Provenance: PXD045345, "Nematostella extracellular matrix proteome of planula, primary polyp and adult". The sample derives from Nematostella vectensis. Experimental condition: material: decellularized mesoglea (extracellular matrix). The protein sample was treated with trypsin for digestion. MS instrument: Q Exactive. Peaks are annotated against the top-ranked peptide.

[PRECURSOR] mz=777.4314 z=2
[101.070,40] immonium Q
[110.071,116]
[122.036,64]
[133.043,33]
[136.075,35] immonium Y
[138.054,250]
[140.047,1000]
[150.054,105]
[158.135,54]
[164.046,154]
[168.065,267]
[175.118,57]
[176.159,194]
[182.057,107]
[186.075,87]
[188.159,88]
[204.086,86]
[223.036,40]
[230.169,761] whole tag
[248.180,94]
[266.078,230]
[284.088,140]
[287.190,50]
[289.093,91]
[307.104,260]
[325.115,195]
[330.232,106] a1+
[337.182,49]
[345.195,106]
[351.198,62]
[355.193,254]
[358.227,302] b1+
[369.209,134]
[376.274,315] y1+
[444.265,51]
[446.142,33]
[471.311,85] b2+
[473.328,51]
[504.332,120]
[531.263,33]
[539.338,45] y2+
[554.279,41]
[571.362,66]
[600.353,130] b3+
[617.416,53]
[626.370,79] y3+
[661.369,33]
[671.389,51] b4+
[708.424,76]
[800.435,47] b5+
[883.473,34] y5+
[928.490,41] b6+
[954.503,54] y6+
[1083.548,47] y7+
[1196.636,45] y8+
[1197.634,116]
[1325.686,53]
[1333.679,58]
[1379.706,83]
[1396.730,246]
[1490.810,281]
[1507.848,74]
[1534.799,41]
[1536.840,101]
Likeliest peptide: [TMT6plex]-QLEAEQSYK[TMT6plex] - 0.99
Mods: a TMT 6/10/11-plex tag on the N-terminus and a TMT 6/10/11-plex tag on K9
Molecular formula: C63[13C]8H114N14[15N]2O22
Error: -1.3 ppm
Cleavages seen: 8 of 8
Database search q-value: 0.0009
Protein: Cilia- and flagella-associated protein 70 (NEMVEDRAFT_v1g158977, A7RI59)
Location: 984-992
Species: Nematostella vectensis